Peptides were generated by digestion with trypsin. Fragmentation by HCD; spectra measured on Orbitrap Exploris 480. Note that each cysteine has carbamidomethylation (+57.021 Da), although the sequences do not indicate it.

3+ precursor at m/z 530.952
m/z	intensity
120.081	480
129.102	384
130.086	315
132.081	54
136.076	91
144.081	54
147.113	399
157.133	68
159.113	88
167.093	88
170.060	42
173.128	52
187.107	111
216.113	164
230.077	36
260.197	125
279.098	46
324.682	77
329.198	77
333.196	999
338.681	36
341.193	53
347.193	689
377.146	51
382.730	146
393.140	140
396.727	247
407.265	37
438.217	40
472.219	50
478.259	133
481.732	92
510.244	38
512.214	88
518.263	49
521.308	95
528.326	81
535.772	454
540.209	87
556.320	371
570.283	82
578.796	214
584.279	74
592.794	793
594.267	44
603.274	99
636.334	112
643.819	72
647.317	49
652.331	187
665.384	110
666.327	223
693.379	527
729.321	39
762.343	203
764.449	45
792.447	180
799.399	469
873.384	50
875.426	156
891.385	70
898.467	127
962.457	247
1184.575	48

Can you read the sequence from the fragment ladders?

With a charge of 3+, the precursor at m/z 530.952 amounts to 1589.834 Da as a neutral molecule.

y ladder as read from the C-terminus, with water plus a proton (19.018) as the base:
y1 147.113: +128.095 = K
y2 260.197: +113.084 = L/I
y3 407.265: +147.068 = F
y4 521.308: +114.043 = N
y5 636.334: +115.026 = D
y6 799.399: +163.065 = Y
y7 898.467: +99.068 = V
End of the y ladder to MH+: 692.37 = an unassigned stretch

b series, N-terminal residue first, counted from a proton (1.007):
b? 556.320: +555.313 = an unassigned stretch
b? 693.379: +137.059 = H
b? 792.447: +99.068 = V
b? 1184.575: +392.128 = an unassigned stretch
(MH+ - H2O) less the final b ion: 388.26 = an unassigned stretch

Result: (555.313 Da)HVYDNFLK, incomplete where a mass is shown. L = Leu or Ile.

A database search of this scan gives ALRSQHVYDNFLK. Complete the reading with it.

The gap of 555.313 is ALRSQ, calculated 555.313.
Calculated mass 1589.831 Da; observed 1589.834 Da.

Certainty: 99%
Peak annotations:
b10++: 592.794
b6++: 347.193
b6+: 693.379
F immonium: 120.081
y6+: 799.399
b9++: 535.772
y1+: 147.113
y1-H2O+: 129.102
b5+: 556.320
y1-NH3+: 130.086
b7++: 396.727
b11++: 666.327
b7+: 792.447
YDN internal: 393.140
b8++: 478.259
y7+: 898.467
y2+: 260.197
y5+: 636.334
a6+: 665.384
y4+: 521.308
Y immonium: 136.076
YDNF internal: 540.209
a5+: 528.326
b10-NH3++: 584.279
a2+: 157.133
DNF internal: 377.146
y8++: 518.263
b10+: 1184.575
YD internal: 279.098
a7+: 764.449
y3+: 407.265
b6-NH3++: 338.681
DN internal: 230.077